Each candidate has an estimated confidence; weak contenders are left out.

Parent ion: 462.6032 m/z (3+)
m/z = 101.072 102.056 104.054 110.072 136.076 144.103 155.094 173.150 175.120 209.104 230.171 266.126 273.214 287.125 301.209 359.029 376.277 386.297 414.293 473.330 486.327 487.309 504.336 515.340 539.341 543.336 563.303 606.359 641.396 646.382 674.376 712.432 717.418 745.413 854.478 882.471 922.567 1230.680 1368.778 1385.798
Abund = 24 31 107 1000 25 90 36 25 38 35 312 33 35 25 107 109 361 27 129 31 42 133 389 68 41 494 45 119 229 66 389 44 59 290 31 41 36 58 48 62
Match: (+229.16)-ALEMAHQK(+229.16)
How sure: 0.99
Mods: a TMT 6/10/11-plex tag on the N-terminus and a TMT 6/10/11-plex tag on K8
Elemental formula: C55[13C]8H106N14[15N]2O16S
Theoretical neutral mass: 1384.7903 Da
Mass error: -1.8 ppm
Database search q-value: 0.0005
Order not fixed by the main ion series: none
Labelled peaks: {"y1": 376.277, "y2": 504.336, "y3": 641.396, "y4": 712.432, "b1": 301.209, "b2": 414.293, "b3": 543.336, "b4": 674.376, "b5": 745.413, "b6": 882.471, "y2-H2O": 486.327, "y2-NH3": 487.309, "a1": 273.214, "a2": 386.297, "a3": 515.340, "a4": 646.382, "a5": 717.418, "a6": 854.478, "parent": 1385.798, "int. AH": 209.104, "int. HQ": 266.126, "imm(Q)": 101.072, "imm(E)": 102.056, "imm(M)": 104.054, "imm(H)": 110.072, "whole tag": 230.171}

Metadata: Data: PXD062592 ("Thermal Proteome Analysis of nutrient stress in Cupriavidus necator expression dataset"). Species sampled: Cupriavidus necator H16. The sample: strain: H16; material: cells. The proteins were cleaved with trypsin. The spectra were recorded on Q Exactive. The software merged each recognised isotope cluster into one peak at charge 1.